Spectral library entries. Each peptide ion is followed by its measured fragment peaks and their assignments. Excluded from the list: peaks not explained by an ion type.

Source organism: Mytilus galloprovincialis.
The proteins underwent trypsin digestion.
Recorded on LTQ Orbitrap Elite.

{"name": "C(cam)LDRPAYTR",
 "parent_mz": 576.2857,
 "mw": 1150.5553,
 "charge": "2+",
 "msms": [[246.13, 100, "a2"], [607.32, 76, "y5"], [861.42, 47, "y7-17"], [175.12, 43, "y1"], [133.04, 40, "a1"], [136.08, 33, "imm(Y)"], [746.40, 25, "y6-17"], [848.41, 23, "a7"], [685.35, 21, "a6"], [1151.56, 18, "p"], [545.25, 17, "b4"], [158.09, 16, "y1-17"], [169.10, 16, "int(PA)"], [713.34, 15, "b6"], [590.29, 12, "y5-17"], [274.12, 11, "b2"], [974.51, 11, "y8-17"], [510.27, 10, "y4"], [528.22, 10, "b4-17"], [439.23, 9, "y3"], [259.14, 9, "y2-17"], [112.09, 9, "imm(R-17)"], [141.10, 8, "int(PA-28)"], [517.26, 8, "a4"], [422.21, 7, "y3-17"], [382.21, 7, "y6(2+)"], [332.16, 7, "int(PAY)"], [389.15, 7, "b3"], [265.12, 6, "int(YT)"], [696.31, 6, "b6-17"], [304.17, 6, "y5(2+)"], [276.17, 5, "y2"], [876.40, 5, "b7"]]}
Assignment confidence: almost certain, 99%

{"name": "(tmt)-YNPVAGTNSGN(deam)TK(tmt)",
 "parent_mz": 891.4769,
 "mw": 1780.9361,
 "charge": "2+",
 "msms": [[230.17, 100, "cleaved tag"], [477.32, 76, "y2"], [507.28, 53, "b2"], [393.23, 38, "b1"], [365.24, 25, "a1"], [703.40, 19, "b4"], [479.28, 18, "a2"], [604.33, 16, "b3"], [675.40, 16, "a4"], [376.28, 15, "y1"], [1079.55, 14, "y9"], [1008.51, 13, "y8"], [592.35, 10, "y3"], [774.43, 10, "b5"], [1275.67, 10, "y11"], [649.37, 9, "y4"], [736.40, 7, "y5"], [169.13, 6, "int(PV-28)"], [831.45, 5, "b6"], [311.17, 4, "int(NPV)"], [1305.63, 4, "b11"], [951.50, 4, "y7"], [575.32, 4, "y3-17"], [197.13, 4, "int(PV)"], [746.44, 3, "a5"], [850.45, 3, "y6"], [212.10, 3, "int(NP)"], [904.50, 3, "a7"], [136.08, 2, "imm(Y)"], [268.17, 2, "int(PVA)"], [325.19, 2, "int(PVAG)"], [932.50, 2, "b7"], [459.31, 2, "y2-18"], [1133.57, 2, "b9"]]}
Assignment confidence: almost certain, 99%

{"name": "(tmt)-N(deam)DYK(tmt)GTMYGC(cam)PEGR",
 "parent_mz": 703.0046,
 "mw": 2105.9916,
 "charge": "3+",
 "msms": [[230.17, 100, "cleaved tag"], [460.22, 77, "b2"], [232.14, 74, "y2"], [1127.46, 48, "y10"], [175.12, 39, "y1"], [458.23, 35, "y4"], [136.08, 35, "imm(Y)"], [441.21, 35, "y4-17"], [675.29, 34, "y6"], [838.35, 31, "y7"], [345.20, 28, "b1"], [1138.62, 27, "b6"], [1269.65, 24, "b7"], [969.39, 24, "y8"], [1489.74, 22, "b9"], [158.09, 19, "y1-17"], [133.04, 17, "imm(C(cam))"], [1110.62, 16, "a6"], [623.29, 14, "b3"], [215.11, 12, "y2-17"], [284.12, 11, "int(PEG)"]]}
Assignment confidence: almost certain, 99%

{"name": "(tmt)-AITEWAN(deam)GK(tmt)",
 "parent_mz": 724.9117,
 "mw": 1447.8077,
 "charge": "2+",
 "msms": [[230.17, 100, "cleaved tag"], [301.21, 70, "b1"], [433.30, 68, "y2"], [644.38, 47, "b4"], [548.32, 36, "y3"], [414.29, 30, "b2"], [273.21, 27, "a1"], [515.34, 24, "b3"], [619.36, 20, "y4"], [616.39, 15, "a4"], [376.28, 14, "y1"], [386.30, 13, "a2"], [802.46, 13, "a5"], [805.44, 12, "y5"], [830.46, 10, "b5"], [1016.53, 9, "b7"], [159.09, 8, "imm(W)"], [1035.53, 8, "y7"], [934.48, 5, "y6"], [1017.51, 4, "y7-18"], [531.30, 4, "y3-17"], [102.05, 3, "imm(E)"], [487.34, 2, "a3"]]}
Assignment confidence: almost certain, 99%

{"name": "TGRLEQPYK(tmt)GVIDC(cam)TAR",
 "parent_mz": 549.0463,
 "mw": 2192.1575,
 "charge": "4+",
 "msms": [[230.17, 100, "cleaved tag"], [557.30, 80, "b5"], [685.36, 72, "b6"], [507.23, 70, "y4"], [622.26, 66, "y5"], [735.35, 55, "y6"], [529.31, 45, "a5"], [1248.69, 39, "y9"], [315.18, 34, "b3"], [1359.76, 33, "b10"], [657.37, 32, "a6"], [1508.81, 32, "y11"], [175.12, 31, "y1"], [891.43, 28, "y8"], [1411.75, 17, "y10"], [675.40, 17, "int(PYK(tmt)G)"], [428.26, 16, "b4"], [101.07, 14, "imm(Q)"], [298.15, 13, "b3-17"], [1302.74, 12, "b9"], [1274.74, 11, "a9"], [1342.73, 10, "b10-17"], [136.08, 10, "imm(Y)"], [347.20, 9, "y3"], [246.16, 9, "y2"], [400.27, 9, "a4"], [415.29, 9, "int(K(tmt)G)"], [578.35, 8, "int(YK(tmt)G)"], [1285.71, 7, "b9-17"], [330.18, 7, "y3-17"], [618.38, 7, "int(PYK(tmt))"], [668.34, 7, "b6-17"], [514.36, 7, "int(K(tmt)GV)"]]}
Assignment confidence: almost certain, 99%